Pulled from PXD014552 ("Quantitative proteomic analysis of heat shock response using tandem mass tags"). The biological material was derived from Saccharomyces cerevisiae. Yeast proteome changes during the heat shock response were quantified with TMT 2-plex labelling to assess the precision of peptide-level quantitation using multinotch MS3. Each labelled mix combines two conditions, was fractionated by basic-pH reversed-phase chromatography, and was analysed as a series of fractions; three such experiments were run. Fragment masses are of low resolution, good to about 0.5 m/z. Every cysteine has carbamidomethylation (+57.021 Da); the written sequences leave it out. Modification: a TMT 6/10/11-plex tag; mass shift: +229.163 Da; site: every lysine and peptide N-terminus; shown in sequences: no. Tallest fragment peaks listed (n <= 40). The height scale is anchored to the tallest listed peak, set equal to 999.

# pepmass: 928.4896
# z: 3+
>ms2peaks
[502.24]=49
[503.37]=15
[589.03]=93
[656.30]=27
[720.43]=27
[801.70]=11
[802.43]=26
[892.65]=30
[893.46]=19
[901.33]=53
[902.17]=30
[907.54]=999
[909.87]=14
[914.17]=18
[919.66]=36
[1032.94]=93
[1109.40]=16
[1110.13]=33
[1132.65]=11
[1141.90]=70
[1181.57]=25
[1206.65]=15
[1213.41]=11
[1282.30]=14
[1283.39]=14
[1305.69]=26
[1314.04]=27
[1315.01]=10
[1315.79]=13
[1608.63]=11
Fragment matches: none
Peptide call: unidentified
Precursor neutral mass: 2782.447 Da